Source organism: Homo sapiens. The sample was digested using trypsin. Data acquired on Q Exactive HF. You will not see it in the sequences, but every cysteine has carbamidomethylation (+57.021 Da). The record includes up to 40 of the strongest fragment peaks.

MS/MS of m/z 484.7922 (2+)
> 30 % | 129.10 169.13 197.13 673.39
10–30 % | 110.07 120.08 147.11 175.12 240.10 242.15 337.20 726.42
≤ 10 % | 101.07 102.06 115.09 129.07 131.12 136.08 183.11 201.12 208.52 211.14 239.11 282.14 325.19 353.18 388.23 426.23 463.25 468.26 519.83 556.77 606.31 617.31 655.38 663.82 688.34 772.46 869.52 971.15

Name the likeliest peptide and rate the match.
1. VPVPLNTTK (0.99)

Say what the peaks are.
ion	m/z
y1	147.11
y4	463.25
y6	673.39
y6^2	337.20
y7	772.46
y8	869.52
b2	197.13
y1-H2O	129.10
y6-H2O	655.38
a2	169.13
int(PL)	211.14
int(PLN)	325.19

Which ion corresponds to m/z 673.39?
The signal at m/z 673.39 corresponds to y6, namely the last 6 residues (PLNTTK), charge 1+.